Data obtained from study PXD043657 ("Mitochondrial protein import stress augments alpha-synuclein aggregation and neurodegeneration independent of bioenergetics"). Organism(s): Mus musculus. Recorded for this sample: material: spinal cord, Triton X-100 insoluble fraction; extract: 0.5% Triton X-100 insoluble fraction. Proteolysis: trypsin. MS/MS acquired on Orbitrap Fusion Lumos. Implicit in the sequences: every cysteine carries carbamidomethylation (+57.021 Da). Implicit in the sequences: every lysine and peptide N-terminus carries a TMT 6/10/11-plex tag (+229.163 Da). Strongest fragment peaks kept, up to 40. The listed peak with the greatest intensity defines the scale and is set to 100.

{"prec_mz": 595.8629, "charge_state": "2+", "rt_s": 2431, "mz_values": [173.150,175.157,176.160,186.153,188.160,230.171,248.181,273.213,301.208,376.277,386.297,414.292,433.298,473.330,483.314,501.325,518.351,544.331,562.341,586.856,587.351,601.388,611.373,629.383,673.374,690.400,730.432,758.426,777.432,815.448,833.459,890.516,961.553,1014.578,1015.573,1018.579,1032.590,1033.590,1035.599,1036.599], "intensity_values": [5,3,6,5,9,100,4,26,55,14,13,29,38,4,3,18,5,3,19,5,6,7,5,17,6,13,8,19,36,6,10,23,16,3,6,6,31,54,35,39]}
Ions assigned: {"y1": 376.277, "y2": 433.298, "y3": 562.341, "y4": 690.400, "y5": 777.432, "y6": 890.516, "b1": 301.208, "b2": 414.292, "b3": 501.325, "b4": 629.383, "b5": 758.426, "b6": 815.448, "y3-H2O": 544.331, "y4-NH3": 673.374, "b3-H2O": 483.314, "b4-H2O": 611.373, "a1": 273.213, "a2": 386.297, "a3": 473.330, "a4": 601.388, "a5": 730.432, "p-H2O++": 586.856, "p-NH3++": 587.351, "whole tag": 230.171}
Candidate sequences:
#1 ALSQEGK | likely